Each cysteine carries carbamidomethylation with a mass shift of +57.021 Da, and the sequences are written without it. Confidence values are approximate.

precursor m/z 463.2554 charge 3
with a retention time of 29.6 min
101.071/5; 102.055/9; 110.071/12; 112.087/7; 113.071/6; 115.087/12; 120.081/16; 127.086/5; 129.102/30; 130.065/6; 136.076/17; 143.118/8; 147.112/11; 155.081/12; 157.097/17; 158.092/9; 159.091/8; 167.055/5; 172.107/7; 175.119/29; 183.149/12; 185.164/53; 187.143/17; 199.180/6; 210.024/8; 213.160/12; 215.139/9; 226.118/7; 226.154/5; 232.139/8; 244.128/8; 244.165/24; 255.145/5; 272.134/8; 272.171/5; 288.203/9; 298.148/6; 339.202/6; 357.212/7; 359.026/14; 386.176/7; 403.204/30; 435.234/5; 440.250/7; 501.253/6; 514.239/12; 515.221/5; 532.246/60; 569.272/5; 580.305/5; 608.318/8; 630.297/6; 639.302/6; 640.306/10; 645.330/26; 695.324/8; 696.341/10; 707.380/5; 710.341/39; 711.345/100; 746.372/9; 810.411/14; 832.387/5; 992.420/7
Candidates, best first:
1. DKILTATIENNR	99%
Modified residues: none
Explained intensity: 28%
Cleavages seen: 7 of 11
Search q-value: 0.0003
Measured neutral mass: 1386.744 Da
Residues whose order the peaks leave open: D1-K2, L4-A6
Matched peaks:
102.055 imm E
112.087 imm R-17
158.092 y1-17
175.119 y1
226.118 b2-18
244.128 b2
272.134 y2-17
339.202 b3-18
357.212 b3
386.176 y3-17
403.204 y3
514.239 y4-18
515.221 y4-17
532.246 y4
645.330 y5
746.372 y6

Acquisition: Species in the dataset: Mycobacterium tuberculosis and Homo sapiens. Sample details: extract: FASP tryptic digest. Digestion was done with trypsin. The spectra come from Q Exactive, and fragmentation was by HCD.